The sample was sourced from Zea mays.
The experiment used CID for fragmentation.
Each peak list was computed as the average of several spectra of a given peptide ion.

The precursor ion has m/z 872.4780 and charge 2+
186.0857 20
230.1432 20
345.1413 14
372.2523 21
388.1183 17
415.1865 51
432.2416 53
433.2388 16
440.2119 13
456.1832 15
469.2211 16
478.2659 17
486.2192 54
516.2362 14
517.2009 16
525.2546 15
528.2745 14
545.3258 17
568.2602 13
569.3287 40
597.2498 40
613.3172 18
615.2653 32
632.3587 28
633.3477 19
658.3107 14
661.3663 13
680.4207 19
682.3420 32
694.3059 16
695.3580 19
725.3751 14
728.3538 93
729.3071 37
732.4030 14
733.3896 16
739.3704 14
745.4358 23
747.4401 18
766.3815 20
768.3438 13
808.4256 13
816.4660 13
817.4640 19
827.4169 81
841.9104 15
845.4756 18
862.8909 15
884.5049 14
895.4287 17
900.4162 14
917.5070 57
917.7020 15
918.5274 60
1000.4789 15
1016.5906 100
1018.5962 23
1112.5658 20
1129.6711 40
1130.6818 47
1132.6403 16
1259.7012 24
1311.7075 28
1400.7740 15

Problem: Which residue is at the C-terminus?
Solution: Lysine, symbol K.

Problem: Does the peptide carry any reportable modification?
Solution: Modifications to report: none.

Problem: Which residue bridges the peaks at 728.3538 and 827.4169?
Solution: Taking the difference yields 99.0631, in agreement with valine (V), residue mass 99.0684.

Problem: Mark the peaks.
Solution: 432.2416 -> y4+; 545.3258 -> y5+ +L; 632.3587 -> y6+ +S; 745.4358 -> y7+ +L; 816.4660 -> y8+ +A; 917.5070 -> y9+ +T; 1016.5906 -> y10+ +V; 1129.6711 -> y11+ +L; 1400.7740 -> y14+ +AAE; 186.0857 -> b3+ +GGA; 415.1865 -> b6+ +ASA; 486.2192 -> b7+ +A; 615.2653 -> b8+ +E; 728.3538 -> b9+ +L; 827.4169 -> b10+ +V; 1112.5658 -> b13+ +TAL; 230.1432 -> y2-H2O+; 1311.7075 -> y13-H2O+; 597.2498 -> b8-H2O+; 433.2388 -> y4+ 13C; 1130.6818 -> y11+ 13C

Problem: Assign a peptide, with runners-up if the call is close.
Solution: GGAASAAELVTALSLPSTK
P(correct): 99%

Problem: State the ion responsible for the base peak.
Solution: The signal at m/z 1016.5906 corresponds to y10+, namely the last 10 residues (VTALSLPSTK), charge 1+.

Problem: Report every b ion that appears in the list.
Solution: b3, b6, b7, b8, b9, b10 and b13.